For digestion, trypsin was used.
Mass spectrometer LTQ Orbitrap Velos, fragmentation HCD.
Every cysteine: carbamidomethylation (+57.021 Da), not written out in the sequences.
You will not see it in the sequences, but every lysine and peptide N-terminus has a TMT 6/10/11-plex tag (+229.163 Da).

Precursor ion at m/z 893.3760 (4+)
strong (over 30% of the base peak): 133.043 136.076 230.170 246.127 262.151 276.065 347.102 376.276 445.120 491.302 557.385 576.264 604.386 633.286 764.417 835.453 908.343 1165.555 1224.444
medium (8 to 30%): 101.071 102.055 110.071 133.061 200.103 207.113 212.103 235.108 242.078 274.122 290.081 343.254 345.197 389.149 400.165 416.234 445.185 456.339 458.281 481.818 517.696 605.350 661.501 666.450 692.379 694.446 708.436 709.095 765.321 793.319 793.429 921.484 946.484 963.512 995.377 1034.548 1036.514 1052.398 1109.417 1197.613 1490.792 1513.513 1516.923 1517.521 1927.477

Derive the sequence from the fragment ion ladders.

The 4+ precursor ion, m/z 893.3760, has neutral mass 3569.475 Da.

y ions in order from the C-terminus, measured from water plus a proton (19.018):
y1 376.276: +357.258 = K(+229.16)
y2 491.302: +115.026 = D
y3 604.386: +113.084 = L/I
y4 764.417: +160.031 = C(+57.02)
y5 835.453: +71.036 = A
y6 963.512: +128.059 = Q
y7 1034.548: +71.036 = A
y8 1197.613: +163.065 = Y
Between the last y ion and the whole peptide (MH+): 2372.87 = a gap, not read here

b-ion ladder, read starting at the N-terminus, from a single proton (1.007):
b1 345.197: +344.190 = D with the terminal +229.16
b2 416.234: +71.037 = A
b3 576.264: +160.030 = C(+57.02)
b4 633.286: +57.022 = G
b5 793.319: +160.033 = C(+57.02)
b6 908.343: +115.024 = D
b7 995.377: +87.034 = S
b8 1052.398: +57.021 = G
b9 1109.417: +57.019 = G
b10 1224.444: +115.027 = D
b12 1513.513: +289.069 = a gap that fits C(+57.02) + E (order open)

Joining the ladders at b 1513.513 and y 1197.613: 860.36 = a gap, not read here

Putting the steps together: DACGCDSGGD[gap 289.069][gap 860.36]YAQACLDK. This is not a full sequence. Each L may be isoleucine.

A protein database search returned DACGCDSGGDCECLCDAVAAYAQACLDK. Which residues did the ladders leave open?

289.069 = C(+57.02)E (calculated 289.073)
860.36 = C(+57.02)LC(+57.02)DAVAA (calculated 860.352)
The peptide's calculated mass is 3569.470 Da.

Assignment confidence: 99%
Fragment assignments: 101.07 Imm-Q, 102.06 Imm-E, 133.04 Imm-C(cam), 136.08 Imm-Y, 200.10 AQ internal, 207.11 AY-28 internal, 230.17 cleaved tag, 235.11 AY internal, 246.13 CL-28 internal, 274.12 CL internal, 276.07 CD internal, 290.08 CE internal, 345.20 b1, 347.10 CDA internal, 376.28 y1, 389.15 LCD internal, 416.23 b2, 491.30 y2, 576.26 b3, 604.39 y3, 633.29 b4, 764.42 y4, 765.32 a5, 793.32 b5, 835.45 y5, 908.34 b6, 946.48 y6-17, 963.51 y6, 995.38 b7, 1034.55 y7, 1052.40 b8, 1109.42 b9, 1197.61 y8, 1224.44 b10, 1513.51 b12